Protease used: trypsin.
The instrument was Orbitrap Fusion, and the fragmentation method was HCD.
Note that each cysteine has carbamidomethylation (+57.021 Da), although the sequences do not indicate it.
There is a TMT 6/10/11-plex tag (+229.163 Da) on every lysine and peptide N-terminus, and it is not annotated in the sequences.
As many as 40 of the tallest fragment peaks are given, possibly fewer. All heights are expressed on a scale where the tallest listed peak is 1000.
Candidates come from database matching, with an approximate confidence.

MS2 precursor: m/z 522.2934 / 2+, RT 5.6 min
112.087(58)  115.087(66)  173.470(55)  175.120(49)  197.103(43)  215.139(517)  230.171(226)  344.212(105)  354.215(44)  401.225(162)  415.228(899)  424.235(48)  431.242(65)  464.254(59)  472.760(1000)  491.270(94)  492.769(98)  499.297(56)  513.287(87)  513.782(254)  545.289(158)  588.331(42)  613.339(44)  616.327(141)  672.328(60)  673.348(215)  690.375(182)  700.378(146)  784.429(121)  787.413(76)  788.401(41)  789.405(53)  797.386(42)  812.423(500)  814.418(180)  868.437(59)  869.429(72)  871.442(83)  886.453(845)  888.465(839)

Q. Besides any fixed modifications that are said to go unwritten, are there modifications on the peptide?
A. None.

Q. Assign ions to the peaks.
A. 215.139 (y2 +PV); 499.297 (y5 +AGR); 613.339 (y6 +N); 700.378 (y7 +S); 344.212 (b1 +N); 431.242 (b2 +S); 545.289 (b3 +N); 616.327 (b4 +A); 673.348 (b5 +G); 415.228 (b6 2+ +R); 354.215 (y3-NH3); 812.423 (b6-NH3); 588.331 (a4); 513.287 (precursor-H2O 2+); 513.782 (precursor-NH3 2+); 112.087 (R-NH3 immonium); 230.171 (cleaved tag)

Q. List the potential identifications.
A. NSNAGRPV
Certainty: high

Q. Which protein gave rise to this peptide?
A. Arf (CHLRE_12g487850v5, A8ILA3), residues 179 to 186.

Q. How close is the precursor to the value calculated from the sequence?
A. Error 0.0 ppm vs. calculated m/z 522.2934.

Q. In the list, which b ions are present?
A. b1, b2, b3, b4, b5 and b6.